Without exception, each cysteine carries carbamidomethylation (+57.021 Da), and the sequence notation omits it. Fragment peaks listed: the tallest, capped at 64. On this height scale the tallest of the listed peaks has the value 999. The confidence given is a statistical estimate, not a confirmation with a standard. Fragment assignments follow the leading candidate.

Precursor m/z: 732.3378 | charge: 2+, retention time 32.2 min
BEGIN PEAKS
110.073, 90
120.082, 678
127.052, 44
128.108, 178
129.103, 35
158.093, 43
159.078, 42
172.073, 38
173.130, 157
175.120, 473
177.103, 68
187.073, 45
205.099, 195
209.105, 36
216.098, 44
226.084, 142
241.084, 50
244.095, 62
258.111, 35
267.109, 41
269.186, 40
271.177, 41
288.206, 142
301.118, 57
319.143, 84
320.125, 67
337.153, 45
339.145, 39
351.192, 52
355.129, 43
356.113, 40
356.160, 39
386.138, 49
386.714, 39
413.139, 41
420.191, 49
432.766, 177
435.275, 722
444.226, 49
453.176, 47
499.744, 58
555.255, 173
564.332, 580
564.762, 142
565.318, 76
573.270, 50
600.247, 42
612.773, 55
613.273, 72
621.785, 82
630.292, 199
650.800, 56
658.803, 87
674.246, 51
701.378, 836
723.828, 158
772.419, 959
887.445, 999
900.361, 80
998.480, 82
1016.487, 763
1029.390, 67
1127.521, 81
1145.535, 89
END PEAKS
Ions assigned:
- y1, 175.120
- y2, 288.206
- y3, 435.275
- y5, 701.378
- y6, 772.419
- y6^2, 386.714
- y7, 887.445
- y7^2, 444.226
- y8, 1016.487
- y9, 1145.535
- y9^2, 573.270
- y10^2, 630.292
- y11^2, 658.803
- b2, 205.099
- b3, 319.143
- b8, 900.361
- y1-NH3, 158.093
- y2-NH3, 271.177
- y8-H2O, 998.480
- y8-H2O^2, 499.744
- y9-H2O, 1127.521
- y9-NH3^2, 564.762
- b6-H2O, 674.246
- a2, 177.103
- parent-NH3^2, 723.828
- int(DA-CO), 159.078
- int(GN), 172.073
- int(DA), 187.073
- int(AH), 209.105
- int(NQ[Deamidated]-CO), 216.098
- int(NQ[Deamidated]), 244.095
- int(HE), 267.109
- int(GNQ[Deamidated]), 301.118
- int(EDAH), 453.176
- Imm-H, 110.073
- Imm-F, 120.082
First choice: FGNQ[Deamidated]EDAHEFLR
Confidence: 0.99
Theoretical neutral mass: 1462.6477 Da
Error: +9.1 ppm
Taxon: Homo sapiens
Measured neutral mass: 1462.661 Da

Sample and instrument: Species of origin: Homo sapiens. Enzyme: trypsin. Which fragmentation method? HCD.